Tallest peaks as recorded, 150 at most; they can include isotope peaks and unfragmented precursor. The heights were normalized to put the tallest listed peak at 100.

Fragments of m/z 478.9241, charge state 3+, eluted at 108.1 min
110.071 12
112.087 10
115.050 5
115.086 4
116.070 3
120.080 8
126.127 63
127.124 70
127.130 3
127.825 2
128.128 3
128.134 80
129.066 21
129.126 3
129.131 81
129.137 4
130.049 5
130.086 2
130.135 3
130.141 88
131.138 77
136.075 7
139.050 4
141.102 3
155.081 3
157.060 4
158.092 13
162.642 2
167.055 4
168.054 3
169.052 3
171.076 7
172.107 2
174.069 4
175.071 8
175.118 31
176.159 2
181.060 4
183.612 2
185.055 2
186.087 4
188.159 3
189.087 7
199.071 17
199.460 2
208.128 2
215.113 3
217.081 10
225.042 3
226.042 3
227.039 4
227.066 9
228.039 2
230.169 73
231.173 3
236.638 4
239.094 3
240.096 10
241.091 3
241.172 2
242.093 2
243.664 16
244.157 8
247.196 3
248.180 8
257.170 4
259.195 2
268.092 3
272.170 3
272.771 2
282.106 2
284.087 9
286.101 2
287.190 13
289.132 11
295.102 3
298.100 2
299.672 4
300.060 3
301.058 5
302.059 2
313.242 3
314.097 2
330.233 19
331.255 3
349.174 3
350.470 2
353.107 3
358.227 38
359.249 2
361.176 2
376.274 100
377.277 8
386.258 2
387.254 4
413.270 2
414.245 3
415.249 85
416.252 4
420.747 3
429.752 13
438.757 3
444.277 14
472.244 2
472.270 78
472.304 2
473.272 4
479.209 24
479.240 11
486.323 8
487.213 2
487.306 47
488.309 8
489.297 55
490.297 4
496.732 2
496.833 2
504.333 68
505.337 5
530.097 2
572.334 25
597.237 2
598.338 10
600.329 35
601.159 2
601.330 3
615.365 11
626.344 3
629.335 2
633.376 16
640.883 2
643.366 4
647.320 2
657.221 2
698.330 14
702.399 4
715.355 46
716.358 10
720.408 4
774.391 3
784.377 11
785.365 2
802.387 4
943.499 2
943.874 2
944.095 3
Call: (tmt)-GAGGQDSEQK(tmt)
Confidence: firm, 99%
Formula: C53[13C]8H101N15[15N]2O22
Calculated mass: 1433.7516 Da
Precursor mass error: -0.8 ppm
Bond coverage: 9 of 9
Protein match: Flagellar-associated protein (CHLRE_02g095110v5, A8JEJ6)
Taxon: Chlamydomonas reinhardtii
Neutral mass: 1433.750 Da
Order not fixed by the main ion series: none
Interpreted peaks: 115.050 = int(GG); 126.127 = tag reporter; 127.124 = tag reporter; 127.130 = tag reporter; 128.128 = tag reporter; 128.134 = tag reporter; 129.066 = int(AG); 129.126 = tag reporter; 129.131 = tag reporter; 129.137 = tag reporter; 130.135 = tag reporter; 130.141 = tag reporter; 131.138 = tag reporter; 158.092 = int(GQ-CO); 186.087 = int(GQ); 189.087 = int(SE-CO); 199.071 = int(SE-H2O); 217.081 = int(SE); 230.169 = whole tag; 231.173 = whole tag+i; 244.157 = y2-NH3^2; 259.195 = a1; 287.190 = b1; 330.233 = a2; 358.227 = b2; 359.249 = y1-NH3; 376.274 = y1; 377.277 = y1+i; 387.254 = a3; 415.249 = b3; 416.252 = b3+i; 444.277 = a4; 472.270 = b4; 473.272 = b4+i; 486.323 = y2-H2O; 487.306 = y2-NH3; 488.309 = y2-NH3+i; 504.333 = y2; 505.337 = y2+i; 572.334 = a5; 600.329 = b5; 601.330 = b5+i; 615.365 = y3-H2O; 633.376 = y3; 698.330 = b6-NH3; 702.399 = y4-H2O; 715.355 = b6; 716.358 = b6+i; 720.408 = y4; 774.391 = a7; 784.377 = b7-H2O; 785.365 = b7-NH3; 802.387 = b7

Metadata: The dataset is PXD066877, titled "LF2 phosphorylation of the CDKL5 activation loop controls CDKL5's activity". The sample was sourced from Chlamydomonas reinhardtii. Sample conditions: method: TMT 6-plex, Q Exactive Plus. Proteins were proteolysed with trypsin. Fragmentation used: HCD.